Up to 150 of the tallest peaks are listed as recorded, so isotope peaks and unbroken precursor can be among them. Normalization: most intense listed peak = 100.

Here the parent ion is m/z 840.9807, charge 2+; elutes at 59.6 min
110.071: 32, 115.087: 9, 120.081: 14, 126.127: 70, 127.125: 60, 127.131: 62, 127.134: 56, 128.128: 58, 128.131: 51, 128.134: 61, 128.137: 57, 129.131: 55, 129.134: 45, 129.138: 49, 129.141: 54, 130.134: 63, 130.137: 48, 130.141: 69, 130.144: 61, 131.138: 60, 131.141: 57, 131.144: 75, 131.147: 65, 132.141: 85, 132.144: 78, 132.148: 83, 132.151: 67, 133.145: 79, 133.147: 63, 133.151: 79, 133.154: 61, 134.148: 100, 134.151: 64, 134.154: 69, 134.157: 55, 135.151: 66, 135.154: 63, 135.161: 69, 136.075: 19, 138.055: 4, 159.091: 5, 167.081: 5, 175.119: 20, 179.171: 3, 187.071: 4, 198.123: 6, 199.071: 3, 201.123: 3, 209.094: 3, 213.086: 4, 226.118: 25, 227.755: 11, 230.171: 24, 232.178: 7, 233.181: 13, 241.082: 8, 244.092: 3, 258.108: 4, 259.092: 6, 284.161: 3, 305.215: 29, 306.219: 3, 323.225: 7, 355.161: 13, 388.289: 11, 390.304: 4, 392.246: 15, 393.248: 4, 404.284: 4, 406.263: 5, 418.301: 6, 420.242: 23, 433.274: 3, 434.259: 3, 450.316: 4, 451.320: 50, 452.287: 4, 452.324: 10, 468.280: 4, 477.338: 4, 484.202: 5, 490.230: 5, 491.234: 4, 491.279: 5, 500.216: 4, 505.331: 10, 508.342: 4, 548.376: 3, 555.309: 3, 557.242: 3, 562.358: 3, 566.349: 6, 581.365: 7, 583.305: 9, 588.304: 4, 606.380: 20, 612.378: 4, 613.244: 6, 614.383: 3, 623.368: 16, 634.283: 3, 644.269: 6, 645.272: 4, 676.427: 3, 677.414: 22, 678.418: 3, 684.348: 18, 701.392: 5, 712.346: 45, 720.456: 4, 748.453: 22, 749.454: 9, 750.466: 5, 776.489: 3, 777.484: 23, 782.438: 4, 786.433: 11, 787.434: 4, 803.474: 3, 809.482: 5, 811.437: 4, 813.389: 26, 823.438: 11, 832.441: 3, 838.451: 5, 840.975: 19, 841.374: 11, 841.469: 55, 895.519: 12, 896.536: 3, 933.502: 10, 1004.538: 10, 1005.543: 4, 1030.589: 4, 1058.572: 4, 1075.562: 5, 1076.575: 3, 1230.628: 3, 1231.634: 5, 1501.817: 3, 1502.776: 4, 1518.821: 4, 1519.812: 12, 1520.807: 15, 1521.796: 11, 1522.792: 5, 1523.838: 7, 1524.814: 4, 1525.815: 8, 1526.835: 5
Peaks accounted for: 451.320 (y1 +K[TMTpro]); 566.349 (y2 +D); 623.368 (y3 +G); 786.433 (y4 +Y); 933.502 (y5 +F); 1004.538 (y6 +A); 392.246 (b1 +[TMTpro]-S); 505.331 (b2 +L); 606.380 (b3 +T); 677.414 (b4 +A); 748.453 (b5 +A); 895.519 (b6 +F); 1230.628 (b9 +YGD); 477.338 (a2); 720.456 (a5); 840.975 (p 2+); 120.081 (immonium F); 136.075 (immonium Y); 305.215 (cleaved tag); 126.127 (reporter); 127.125 (reporter); 127.131 (reporter); 127.134 (reporter); 128.128 (reporter); 128.131 (reporter); 128.134 (reporter); 128.137 (reporter); 129.131 (reporter); 129.134 (reporter); 129.138 (reporter); 129.141 (reporter); 130.134 (reporter); 130.137 (reporter); 130.141 (reporter); 130.144 (reporter); 131.138 (reporter); 131.141 (reporter); 131.144 (reporter); 131.147 (reporter); 132.141 (reporter); 132.144 (reporter); 132.148 (reporter); 132.151 (reporter); 133.145 (reporter); 133.147 (reporter); 133.151 (reporter); 133.154 (reporter); 134.148 (reporter); 134.151 (reporter); 134.154 (reporter); 134.157 (reporter); 135.151 (reporter); 135.154 (reporter); 135.161 (reporter); 306.219 (cleaved tag iso1); 393.248 (b1 iso1); 452.324 (y1 iso1); 678.418 (b4 iso1); 749.454 (b5 iso1); 787.434 (y4 iso1); 1005.543 (y6 iso1)
Shortlist:
- [TMTpro]-SLTAAFYGDK[TMTpro]: strong
Modifications: a TMTpro tag on the N-terminus and a TMTpro tag on K10 | Calculated monoisotopic mass: 1679.9380 Da | Error: +5.3 ppm | Matched intensity: 78% | Backbone bonds with an ion: 9 of 9 | Organism: Homo sapiens | Residues the ladder does not order: none

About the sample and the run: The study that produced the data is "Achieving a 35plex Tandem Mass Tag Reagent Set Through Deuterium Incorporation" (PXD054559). Source species: Homo sapiens. The digestion used trypsin. Ions fragmented via HCD.